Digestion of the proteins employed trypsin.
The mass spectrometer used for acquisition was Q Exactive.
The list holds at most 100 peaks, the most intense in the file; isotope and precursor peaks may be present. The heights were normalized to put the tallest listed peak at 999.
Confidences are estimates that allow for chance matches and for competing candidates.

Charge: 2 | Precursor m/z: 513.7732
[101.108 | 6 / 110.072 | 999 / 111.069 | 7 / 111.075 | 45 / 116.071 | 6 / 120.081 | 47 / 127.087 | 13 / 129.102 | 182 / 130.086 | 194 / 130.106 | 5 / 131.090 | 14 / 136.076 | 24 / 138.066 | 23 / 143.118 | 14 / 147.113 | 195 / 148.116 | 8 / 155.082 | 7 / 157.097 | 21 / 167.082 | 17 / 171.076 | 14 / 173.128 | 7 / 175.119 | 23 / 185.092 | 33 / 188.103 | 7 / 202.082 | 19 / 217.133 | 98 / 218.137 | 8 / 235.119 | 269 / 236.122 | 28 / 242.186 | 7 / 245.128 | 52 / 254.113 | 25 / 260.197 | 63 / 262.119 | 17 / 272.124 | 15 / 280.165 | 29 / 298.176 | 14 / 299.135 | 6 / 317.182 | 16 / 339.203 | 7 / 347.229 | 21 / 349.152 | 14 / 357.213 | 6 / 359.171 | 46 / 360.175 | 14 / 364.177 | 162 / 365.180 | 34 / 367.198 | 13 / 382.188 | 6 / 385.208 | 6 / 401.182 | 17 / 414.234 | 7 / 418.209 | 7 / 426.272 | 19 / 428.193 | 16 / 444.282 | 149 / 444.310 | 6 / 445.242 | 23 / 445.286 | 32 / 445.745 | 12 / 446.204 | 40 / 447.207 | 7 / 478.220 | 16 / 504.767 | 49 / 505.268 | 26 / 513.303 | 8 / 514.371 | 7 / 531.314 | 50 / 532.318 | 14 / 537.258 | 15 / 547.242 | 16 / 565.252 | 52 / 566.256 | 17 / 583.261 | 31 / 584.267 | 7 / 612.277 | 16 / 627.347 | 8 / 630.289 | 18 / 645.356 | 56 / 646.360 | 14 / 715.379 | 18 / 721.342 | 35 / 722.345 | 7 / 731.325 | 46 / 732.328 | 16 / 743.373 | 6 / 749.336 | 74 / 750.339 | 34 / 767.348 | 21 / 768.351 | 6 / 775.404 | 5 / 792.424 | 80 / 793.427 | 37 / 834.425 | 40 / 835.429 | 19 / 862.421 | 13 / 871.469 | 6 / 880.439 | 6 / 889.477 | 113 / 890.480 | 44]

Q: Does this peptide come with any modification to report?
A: No, none.

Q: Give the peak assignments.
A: 147.113 y1, 260.197 y2, 347.229 y3, 444.282 y4, 531.314 y5, 645.356 y6, 792.424 y7, 889.477 y8, 445.242 y8^2, 235.119 b2, 382.188 b3, 583.261 b5, 767.348 b7, 129.102 y1-H2O, 130.086 y1-NH3, 242.186 y2-H2O, 426.272 y4-H2O, 627.347 y6-H2O, 775.404 y7-NH3, 871.469 y8-H2O, 364.177 b3-H2O, 478.220 b4-H2O, 565.252 b5-H2O, 749.336 b7-H2O, 862.421 b8-H2O, 504.767 precursor-H2O^2, 157.097 SP-CO internal, 167.082 SP-H2O internal, 185.092 SP internal, 202.082 NS internal, 217.133 PF-CO internal, 245.128 PF internal, 254.113 SPS-H2O internal, 262.119 FN internal, 272.124 SPS internal, 280.165 PSL-H2O internal, 298.176 PSL internal, 299.135 NSP internal, 349.152 FNS internal, 359.171 PFN internal, 385.208 SPSL internal, 446.204 PFNS internal, 630.289 PFNSPS internal, 101.108 imm K, 110.072 imm H, 120.081 imm F, 111.075 imm H isotope, 130.106 y1-H2O isotope, 131.090 y1-NH3 isotope, 148.116 y1 isotope, 218.137 PF-CO internal isotope, 236.122 b2 isotope, 360.175 PFN internal isotope, 365.180 b3-H2O isotope, 445.286 y4 isotope, 445.745 y8^2 isotope, 447.207 PFNS internal isotope, 505.268 precursor-H2O^2 isotope, 532.318 y5 isotope, 566.256 b5-H2O isotope, 584.267 b5 isotope, 646.360 y6 isotope, 750.339 b7-H2O isotope, 768.351 b7 isotope, 793.427 y7 isotope, 890.480 y8 isotope

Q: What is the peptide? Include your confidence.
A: HPFNSPSLK
How sure: confident
Other candidates: none close

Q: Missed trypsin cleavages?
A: There are none.

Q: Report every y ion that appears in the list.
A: y1, y2, y3, y4, y5, y6, y7 and y8.

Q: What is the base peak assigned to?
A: The peak at m/z 110.072 is imm H: the immonium ion of histidine.